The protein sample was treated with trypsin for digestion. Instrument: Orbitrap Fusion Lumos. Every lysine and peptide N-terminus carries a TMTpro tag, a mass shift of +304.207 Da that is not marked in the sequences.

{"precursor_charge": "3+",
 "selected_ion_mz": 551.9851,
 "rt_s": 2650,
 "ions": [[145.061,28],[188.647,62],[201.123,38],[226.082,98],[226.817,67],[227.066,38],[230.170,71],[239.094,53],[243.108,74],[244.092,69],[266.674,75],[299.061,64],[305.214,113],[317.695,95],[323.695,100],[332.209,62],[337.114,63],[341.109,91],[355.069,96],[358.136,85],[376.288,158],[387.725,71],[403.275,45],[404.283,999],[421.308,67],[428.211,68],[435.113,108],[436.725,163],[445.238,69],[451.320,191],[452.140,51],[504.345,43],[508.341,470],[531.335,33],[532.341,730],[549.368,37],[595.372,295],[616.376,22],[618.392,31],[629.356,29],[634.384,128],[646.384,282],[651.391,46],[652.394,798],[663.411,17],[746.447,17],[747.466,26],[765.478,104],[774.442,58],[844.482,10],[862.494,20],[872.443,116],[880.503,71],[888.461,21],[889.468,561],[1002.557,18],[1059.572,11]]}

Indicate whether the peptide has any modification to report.
None to report.

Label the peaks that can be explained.
- 451.320: y1
- 508.341: y2
- 595.372: y3
- 652.394: y4
- 765.478: y5
- 880.503: y6
- 404.283: b1
- 532.341: b2
- 646.384: b3
- 774.442: b4
- 889.468: b5
- 1002.557: b6
- 1059.572: b7
- 634.384: y4-H2O
- 317.695: y4-H2O^2+
- 747.466: y5-H2O
- 862.494: y6-H2O
- 629.356: b3-NH3
- 872.443: b5-NH3
- 376.288: a1
- 504.345: a2
- 618.392: a3
- 746.447: a4
- 145.061: int GS
- 243.108: int QN
- 244.092: int QD
- 358.136: int NQD
- 305.214: cleaved tag

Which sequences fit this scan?
VQNQDLGSGK
Conf.: 0.99